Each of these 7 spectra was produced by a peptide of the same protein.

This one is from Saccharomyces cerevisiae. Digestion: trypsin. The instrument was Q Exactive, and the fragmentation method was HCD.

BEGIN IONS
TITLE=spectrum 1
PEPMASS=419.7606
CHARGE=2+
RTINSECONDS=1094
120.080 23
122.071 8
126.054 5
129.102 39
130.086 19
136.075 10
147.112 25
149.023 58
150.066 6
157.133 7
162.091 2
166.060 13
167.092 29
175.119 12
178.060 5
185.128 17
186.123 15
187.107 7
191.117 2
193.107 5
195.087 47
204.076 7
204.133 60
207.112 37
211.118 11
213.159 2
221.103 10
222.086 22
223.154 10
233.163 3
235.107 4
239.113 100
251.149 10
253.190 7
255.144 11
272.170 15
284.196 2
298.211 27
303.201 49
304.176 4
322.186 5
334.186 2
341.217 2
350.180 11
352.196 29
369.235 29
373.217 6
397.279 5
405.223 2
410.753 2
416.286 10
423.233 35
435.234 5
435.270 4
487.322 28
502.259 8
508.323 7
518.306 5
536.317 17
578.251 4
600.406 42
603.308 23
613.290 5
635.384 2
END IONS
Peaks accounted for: {"239.113": "b2", "204.133": "y2", "303.201": "y3", "600.406": "y6", "129.102": "y1-H2O", "423.233": "b4", "369.235": "y7++", "352.196": "b3", "487.322": "y5", "298.211": "int(IAI)", "147.112": "y1", "130.086": "y1-NH3", "536.317": "b5", "185.128": "int(IA)", "186.123": "y2-H2O", "211.118": "a2", "221.103": "b2-H2O", "416.286": "y4", "251.149": "int(HI)", "223.154": "int(HI-CO)", "508.323": "a5", "187.107": "y2-NH3", "157.133": "int(IA-CO)", "397.279": "int(IAIV)", "322.186": "int(HIA)", "518.306": "b5-H2O", "435.270": "int(HIAI)", "334.186": "b3-H2O", "405.223": "b4-H2O", "635.384": "b6", "341.217": "int(AIVG)", "284.196": "int(AIV)", "410.753": "p-H2O++", "213.159": "int(IV)"}
Leading candidate: THIAIVGK (prob. 99%)

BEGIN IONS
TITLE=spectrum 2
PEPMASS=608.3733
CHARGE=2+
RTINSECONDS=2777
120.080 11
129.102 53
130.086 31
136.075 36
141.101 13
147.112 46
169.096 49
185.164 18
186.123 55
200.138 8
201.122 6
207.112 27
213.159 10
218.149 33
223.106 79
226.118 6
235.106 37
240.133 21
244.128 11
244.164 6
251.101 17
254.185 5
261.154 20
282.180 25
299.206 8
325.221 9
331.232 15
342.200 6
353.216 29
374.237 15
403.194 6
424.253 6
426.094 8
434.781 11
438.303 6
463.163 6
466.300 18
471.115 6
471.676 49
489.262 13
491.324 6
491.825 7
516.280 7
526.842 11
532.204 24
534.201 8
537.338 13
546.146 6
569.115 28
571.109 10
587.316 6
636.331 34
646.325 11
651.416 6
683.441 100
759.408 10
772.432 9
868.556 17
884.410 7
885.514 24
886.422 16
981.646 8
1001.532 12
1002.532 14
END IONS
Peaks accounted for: {"683.441": "y7", "129.102": "y1-H2O", "147.112": "y1", "235.106": "b2", "136.075": "imm Y", "218.149": "y2", "130.086": "y1-NH3", "353.216": "int(PAAL)", "207.112": "a2", "885.514": "b8", "240.133": "int(PAA)", "466.300": "int(PAALL)", "868.556": "y8", "331.232": "y3", "537.338": "int(PAALLA)", "526.842": "y10++", "434.781": "y8++", "772.432": "b7", "981.646": "y9", "200.138": "y2-H2O", "516.280": "b4-NH3", "491.825": "y9++ 13C", "201.122": "y2-NH3", "491.324": "y9++"}
Leading candidate: YAIK(+57.02)PAALLAK (prob. 90%)

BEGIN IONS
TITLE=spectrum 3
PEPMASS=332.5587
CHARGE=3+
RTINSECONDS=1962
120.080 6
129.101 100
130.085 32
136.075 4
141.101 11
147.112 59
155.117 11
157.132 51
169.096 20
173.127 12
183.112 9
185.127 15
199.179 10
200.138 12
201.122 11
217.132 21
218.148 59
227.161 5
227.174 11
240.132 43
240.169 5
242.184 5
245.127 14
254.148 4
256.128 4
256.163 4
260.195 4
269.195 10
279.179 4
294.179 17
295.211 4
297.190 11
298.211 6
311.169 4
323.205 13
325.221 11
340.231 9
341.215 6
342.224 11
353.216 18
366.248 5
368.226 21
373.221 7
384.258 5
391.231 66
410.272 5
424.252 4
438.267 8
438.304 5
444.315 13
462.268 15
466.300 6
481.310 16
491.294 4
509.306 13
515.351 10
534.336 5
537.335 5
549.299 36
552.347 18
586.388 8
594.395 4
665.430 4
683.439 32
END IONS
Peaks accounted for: {"129.101": "y1-H2O", "218.148": "y2", "147.112": "y1", "157.132": "a2", "240.132": "int(PAA)", "130.085": "y1-NH3", "683.439": "y7", "368.226": "int(KPAA)", "552.347": "b6", "353.216": "int(PAAL)", "481.310": "b5", "185.127": "b2", "444.315": "y4", "200.138": "y2-H2O", "342.224": "y7++", "297.190": "int(KPA)", "201.122": "y2-NH3", "515.351": "y5", "586.388": "y6", "466.300": "int(PAALL)", "298.211": "int(ALL)", "534.336": "b6-H2O", "537.335": "int(PAALLA)", "410.272": "b4", "665.430": "b7", "256.163": "int(AAL)", "295.211": "b3-H2O"}
Leading candidate: AIKPAALLAK (prob. 99%)

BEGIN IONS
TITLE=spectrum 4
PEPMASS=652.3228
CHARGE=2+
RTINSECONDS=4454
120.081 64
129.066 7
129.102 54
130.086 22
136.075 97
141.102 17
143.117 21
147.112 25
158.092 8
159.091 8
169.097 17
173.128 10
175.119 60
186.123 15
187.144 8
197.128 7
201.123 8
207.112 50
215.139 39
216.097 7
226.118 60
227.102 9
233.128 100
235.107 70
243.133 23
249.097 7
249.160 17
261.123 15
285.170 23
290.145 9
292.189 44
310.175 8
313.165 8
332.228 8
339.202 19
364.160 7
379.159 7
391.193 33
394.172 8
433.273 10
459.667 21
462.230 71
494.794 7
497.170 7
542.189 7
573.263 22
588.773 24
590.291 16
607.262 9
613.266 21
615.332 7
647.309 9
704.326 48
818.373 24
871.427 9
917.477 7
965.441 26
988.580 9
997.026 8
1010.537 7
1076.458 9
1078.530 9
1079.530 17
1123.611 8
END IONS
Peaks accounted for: {"462.230": "y4", "120.081": "imm F", "175.119": "y1", "226.118": "b2", "704.326": "y7", "391.193": "y3", "965.441": "y9", "818.373": "y8", "573.263": "y5-NH3", "339.202": "b3", "590.291": "y5", "647.309": "y6", "290.145": "y2", "1078.530": "y10", "158.092": "y1-NH3"}
Leading candidate: PQLFNGGQATDR (prob. 99%)

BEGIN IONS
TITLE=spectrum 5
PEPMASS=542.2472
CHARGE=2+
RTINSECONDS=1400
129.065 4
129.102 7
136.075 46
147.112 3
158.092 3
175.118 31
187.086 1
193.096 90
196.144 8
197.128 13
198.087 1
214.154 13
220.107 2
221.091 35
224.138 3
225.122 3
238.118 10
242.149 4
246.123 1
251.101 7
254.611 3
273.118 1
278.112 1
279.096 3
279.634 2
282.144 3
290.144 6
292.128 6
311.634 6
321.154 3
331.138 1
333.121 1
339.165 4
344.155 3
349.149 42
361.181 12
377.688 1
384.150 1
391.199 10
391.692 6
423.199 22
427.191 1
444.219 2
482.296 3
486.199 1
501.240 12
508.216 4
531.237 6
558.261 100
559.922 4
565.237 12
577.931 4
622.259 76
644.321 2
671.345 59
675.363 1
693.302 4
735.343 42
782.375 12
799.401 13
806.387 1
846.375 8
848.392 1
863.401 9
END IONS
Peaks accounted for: {"558.261": "b6-H2O", "193.096": "a2", "622.259": "y6", "671.345": "y7-CH4SO", "136.075": "imm Y", "735.343": "y7", "349.149": "b3", "221.091": "b2", "175.118": "y1", "423.199": "y8-H2O++", "799.401": "y8-CH4SO", "214.154": "int(QI-CO)", "501.240": "b5-H2O", "361.181": "y3", "565.237": "y5", "863.401": "y8", "846.375": "y8-NH3", "290.144": "y2", "311.634": "y6++", "292.128": "int(YQ)", "508.216": "y4", "242.149": "int(QI)", "158.092": "y1-NH3", "321.154": "a3", "344.155": "y3-NH3", "444.219": "b4-H2O", "279.634": "y6-CH4SO++", "273.118": "y2-NH3", "333.121": "int(GGM(+15.99)A)", "331.138": "b3-H2O"}
Leading candidate: GYQIGGM(+15.99)ADR (prob. 99%)

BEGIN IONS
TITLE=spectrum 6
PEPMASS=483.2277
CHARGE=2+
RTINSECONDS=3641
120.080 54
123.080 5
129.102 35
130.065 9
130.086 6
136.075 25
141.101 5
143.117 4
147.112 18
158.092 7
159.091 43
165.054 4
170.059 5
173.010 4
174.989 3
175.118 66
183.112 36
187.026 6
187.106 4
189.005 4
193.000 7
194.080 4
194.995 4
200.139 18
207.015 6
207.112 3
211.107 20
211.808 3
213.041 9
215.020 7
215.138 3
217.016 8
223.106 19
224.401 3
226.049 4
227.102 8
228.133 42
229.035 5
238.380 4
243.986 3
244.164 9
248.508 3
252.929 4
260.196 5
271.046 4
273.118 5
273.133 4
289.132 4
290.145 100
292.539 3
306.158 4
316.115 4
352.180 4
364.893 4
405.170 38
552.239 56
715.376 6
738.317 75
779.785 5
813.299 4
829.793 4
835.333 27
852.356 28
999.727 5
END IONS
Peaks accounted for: {"290.145": "y2", "738.317": "y5", "175.118": "y1", "552.239": "y4", "120.080": "imm F", "159.091": "imm W", "228.133": "b2", "405.170": "y3", "852.356": "y6", "835.333": "y6-NH3", "211.107": "b2-NH3", "200.139": "a2", "158.092": "y1-NH3", "273.118": "y2-NH3"}
Leading candidate: LNWFDDR (prob. 99%)

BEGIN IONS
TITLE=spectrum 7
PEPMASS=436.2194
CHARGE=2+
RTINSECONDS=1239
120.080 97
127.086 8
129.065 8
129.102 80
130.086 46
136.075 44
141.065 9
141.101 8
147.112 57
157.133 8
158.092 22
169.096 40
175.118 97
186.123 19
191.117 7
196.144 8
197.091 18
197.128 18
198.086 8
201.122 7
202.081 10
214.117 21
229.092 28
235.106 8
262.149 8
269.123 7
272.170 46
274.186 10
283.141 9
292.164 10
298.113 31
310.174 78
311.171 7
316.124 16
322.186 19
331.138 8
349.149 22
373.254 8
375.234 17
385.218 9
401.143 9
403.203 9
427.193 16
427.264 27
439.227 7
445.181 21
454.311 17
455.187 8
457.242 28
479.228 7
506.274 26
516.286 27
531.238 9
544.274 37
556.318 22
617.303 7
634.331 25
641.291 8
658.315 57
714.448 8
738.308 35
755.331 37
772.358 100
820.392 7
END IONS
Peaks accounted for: {"772.358": "y6", "120.080": "imm F", "129.102": "y1-H2O", "310.174": "y2", "658.315": "y5", "147.112": "y1", "130.086": "y1-NH3", "136.075": "imm Y", "755.331": "y6-NH3", "544.274": "y4", "298.113": "int(NNS-H2O)", "457.242": "y3", "229.092": "int(NN)", "349.149": "int(NSF)", "214.117": "b2", "186.123": "a2", "197.091": "b2-NH3", "316.124": "int(NNS)", "202.081": "int(NS)", "292.164": "y2-H2O", "235.106": "int(SF)", "641.291": "y5-NH3", "331.138": "int(NSF-H2O)"}
Leading candidate: VNNSFYK (prob. 99%)

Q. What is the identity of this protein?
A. Dolichyl-diphosphooligosaccharide--protein glycosyltransferase subunit STT3 (STT3, P39007).

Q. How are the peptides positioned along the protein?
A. VNNSFYK (59-65), LNWFDDR (67-73), YAIKPAALLAK (438-448), AIKPAALLAK (439-448), GYQIGGMADR (520-529), THIAIVGK (541-548), PQLFNGGQATDR (638-649).

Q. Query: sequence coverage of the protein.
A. 8% (55 of 718 residues).